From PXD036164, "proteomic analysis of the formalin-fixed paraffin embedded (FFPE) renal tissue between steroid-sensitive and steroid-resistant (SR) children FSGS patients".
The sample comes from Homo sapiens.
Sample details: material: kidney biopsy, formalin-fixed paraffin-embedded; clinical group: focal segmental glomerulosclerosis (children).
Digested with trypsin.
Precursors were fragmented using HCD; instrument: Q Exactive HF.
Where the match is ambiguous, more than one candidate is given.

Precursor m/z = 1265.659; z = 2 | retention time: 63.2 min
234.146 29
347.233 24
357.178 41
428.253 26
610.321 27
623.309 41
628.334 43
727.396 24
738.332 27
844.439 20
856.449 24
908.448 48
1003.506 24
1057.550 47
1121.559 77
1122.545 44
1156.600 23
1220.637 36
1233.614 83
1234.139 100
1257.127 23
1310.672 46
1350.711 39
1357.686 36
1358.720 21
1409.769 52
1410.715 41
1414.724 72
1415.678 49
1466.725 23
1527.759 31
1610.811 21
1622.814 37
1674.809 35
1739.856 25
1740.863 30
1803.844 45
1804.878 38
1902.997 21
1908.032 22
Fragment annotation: 234.146 = y2; 347.233 = y3; 623.309 = y5; 738.332 = y6; 908.448 = y8; 1121.559 = y11; 1220.637 = y12; 1357.686 = y13; 1414.724 = y14; 1527.759 = y15; 1902.997 = y18; 357.178 = b4; 628.334 = b7; 727.396 = b8; 856.449 = b9; 1003.506 = b10; 1310.672 = b13; 1409.769 = b14; 1908.032 = b20; 1350.711 = y14-64; 610.321 = b7-18; 1257.127 = parent-17^2
Top candidate: LGADVTAVEFLGHVGGVGIDM(ox)EISK
Conf.: 0.99
Chemical formula: C111H180N28O37S | Bonds covered: 14 of 24 | Protein: Dihydrolipoyl dehydrogenase, mitochondrial (DLD, P09622) | Protein positions: 235-259 | Protein's organism: Homo sapiens | Stretches of unproven order: L1-D4, V5-A7, G15-V17, G18-I19, M21-E22, S24-K25